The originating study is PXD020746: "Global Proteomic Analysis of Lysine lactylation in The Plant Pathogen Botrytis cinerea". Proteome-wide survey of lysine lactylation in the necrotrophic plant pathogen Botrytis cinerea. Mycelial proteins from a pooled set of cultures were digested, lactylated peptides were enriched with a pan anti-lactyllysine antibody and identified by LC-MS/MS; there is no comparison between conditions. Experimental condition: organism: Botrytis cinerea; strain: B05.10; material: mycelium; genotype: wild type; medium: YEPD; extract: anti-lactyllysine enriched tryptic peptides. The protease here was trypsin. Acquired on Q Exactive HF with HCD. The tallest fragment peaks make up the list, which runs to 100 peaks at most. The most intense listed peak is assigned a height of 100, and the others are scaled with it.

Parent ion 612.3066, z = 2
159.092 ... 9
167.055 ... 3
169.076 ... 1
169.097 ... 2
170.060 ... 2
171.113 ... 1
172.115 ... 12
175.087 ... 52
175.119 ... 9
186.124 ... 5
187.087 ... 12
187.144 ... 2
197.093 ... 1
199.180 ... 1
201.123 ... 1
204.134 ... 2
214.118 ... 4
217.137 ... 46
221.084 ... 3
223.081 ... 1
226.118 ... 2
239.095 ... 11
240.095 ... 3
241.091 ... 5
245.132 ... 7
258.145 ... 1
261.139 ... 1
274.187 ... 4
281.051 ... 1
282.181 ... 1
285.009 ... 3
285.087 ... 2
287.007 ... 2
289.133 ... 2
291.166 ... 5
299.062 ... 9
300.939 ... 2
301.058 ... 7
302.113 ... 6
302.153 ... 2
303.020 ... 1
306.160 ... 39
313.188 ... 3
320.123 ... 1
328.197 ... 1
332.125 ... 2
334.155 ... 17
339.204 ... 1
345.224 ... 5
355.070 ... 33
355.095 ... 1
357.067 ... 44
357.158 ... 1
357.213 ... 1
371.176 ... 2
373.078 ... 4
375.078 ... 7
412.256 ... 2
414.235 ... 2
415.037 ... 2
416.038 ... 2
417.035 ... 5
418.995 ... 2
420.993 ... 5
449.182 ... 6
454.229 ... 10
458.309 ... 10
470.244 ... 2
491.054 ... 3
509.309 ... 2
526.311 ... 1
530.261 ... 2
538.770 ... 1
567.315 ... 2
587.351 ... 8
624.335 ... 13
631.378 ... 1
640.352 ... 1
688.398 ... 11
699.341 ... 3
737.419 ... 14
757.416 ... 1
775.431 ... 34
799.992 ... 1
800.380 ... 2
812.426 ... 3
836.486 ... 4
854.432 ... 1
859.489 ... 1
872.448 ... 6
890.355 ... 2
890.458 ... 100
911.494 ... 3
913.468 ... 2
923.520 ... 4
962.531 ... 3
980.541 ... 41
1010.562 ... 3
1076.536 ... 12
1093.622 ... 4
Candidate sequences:
1. FWDSTELAVR (99%)
Mods: none
Calculated mass: 1222.5982 Da
Matched intensity: 37%
Backbone bonds with an ion: 9 of 9
Neutral mass: 1222.599 Da
Order taken from the database: none
Peaks accounted for: y1 at 175.119, y2 at 274.187, y3 at 345.224, y4 at 458.309, y5 at 587.351, y6 at 688.398, y7 at 775.431, y8 at 890.458, y9 at 1076.536, y9^2 at 538.770, b2 at 334.155, b3 at 449.182, y3-NH3 at 328.197, y7-H2O at 757.416, y8-H2O at 872.448, y9-NH3^2 at 530.261, a2 at 306.160, imm. W at 159.092